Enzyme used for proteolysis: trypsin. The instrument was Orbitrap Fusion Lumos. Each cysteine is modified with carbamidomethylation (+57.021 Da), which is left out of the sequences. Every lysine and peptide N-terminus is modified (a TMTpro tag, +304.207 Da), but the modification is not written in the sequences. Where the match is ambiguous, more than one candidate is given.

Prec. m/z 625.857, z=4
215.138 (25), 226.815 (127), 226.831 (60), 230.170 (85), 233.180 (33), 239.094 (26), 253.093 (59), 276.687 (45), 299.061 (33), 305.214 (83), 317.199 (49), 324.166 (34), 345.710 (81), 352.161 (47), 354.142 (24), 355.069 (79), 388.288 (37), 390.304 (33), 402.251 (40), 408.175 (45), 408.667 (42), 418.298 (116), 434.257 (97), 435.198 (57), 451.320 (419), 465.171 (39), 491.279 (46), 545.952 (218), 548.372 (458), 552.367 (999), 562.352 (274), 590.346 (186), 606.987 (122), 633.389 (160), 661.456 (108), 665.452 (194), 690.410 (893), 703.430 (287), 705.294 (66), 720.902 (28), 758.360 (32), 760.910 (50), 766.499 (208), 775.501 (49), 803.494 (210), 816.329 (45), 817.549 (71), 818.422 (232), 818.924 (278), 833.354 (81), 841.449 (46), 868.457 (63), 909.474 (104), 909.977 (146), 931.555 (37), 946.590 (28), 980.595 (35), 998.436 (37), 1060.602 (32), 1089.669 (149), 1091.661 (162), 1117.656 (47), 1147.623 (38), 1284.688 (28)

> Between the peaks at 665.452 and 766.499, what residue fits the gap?
The spacing of 101.047 matches threonine (T), whose residue mass is 101.048.

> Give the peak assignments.
451.32,y1
552.37,y2
276.69,y2++
665.45,y3
766.50,y4
980.60,y6
1117.66,y7
418.30,b1
562.35,b3
633.39,b4
690.41,b5
803.49,b6
931.56,b7
1060.60,b8
1147.62,b9
1284.69,b10
760.91,b12++
818.42,b13++
545.95,b13+++
909.47,b15-H2O++
909.98,b15-NH3++
390.30,a1
775.50,a6
215.14,int. TI
253.09,int. HD
324.17,int. SHV
352.16,int. VHD
354.14,int. ESH
305.21,whole tag
818.92,b13++ isotope

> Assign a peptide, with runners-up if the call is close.
* ISGAGIQESHVHDVTITK [99%]

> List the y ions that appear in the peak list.
y1, y2, y3, y4, y6 and y7.